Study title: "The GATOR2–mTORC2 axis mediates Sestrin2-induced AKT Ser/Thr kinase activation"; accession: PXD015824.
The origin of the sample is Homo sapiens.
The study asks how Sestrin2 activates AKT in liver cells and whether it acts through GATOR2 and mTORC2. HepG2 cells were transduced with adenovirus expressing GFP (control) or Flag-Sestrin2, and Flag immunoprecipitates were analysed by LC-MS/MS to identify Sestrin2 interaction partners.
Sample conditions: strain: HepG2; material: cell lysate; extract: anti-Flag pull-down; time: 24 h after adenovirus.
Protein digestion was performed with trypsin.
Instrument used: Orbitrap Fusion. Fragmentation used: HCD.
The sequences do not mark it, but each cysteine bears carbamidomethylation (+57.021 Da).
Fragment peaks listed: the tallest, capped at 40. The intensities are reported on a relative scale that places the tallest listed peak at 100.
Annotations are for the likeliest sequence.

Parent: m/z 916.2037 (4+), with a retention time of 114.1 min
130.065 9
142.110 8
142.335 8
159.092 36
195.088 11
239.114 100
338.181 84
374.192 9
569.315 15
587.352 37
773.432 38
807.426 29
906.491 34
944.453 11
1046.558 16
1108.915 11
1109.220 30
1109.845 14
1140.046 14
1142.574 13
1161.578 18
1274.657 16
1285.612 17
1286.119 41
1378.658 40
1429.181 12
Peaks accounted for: 587.352 y5, 773.432 y6 +W, 1046.558 y8 +CL, 1161.578 y9 +D, 1274.657 y10 +L, 1285.612 y21^2, 1378.658 y22^2 +W, 239.114 b2 +TH, 338.181 b3 +V, 807.426 b7, 906.491 b8 +V, 569.315 internal-PMLQV, 159.092 imm. W, 1286.119 y21^2 13C
Best hit: THVPMLQVWTADKPHPQEEYLDCLWAQIQK (confidence 0.90)
Modified residues: only the fixed ones; Elemental formula: C166H249N43O47S2; Mass error: -0.0 ppm; Share of listed intensity explained: 78%; Cleavages seen: 10 of 29; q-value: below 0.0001; Neutral mass: 3660.786 Da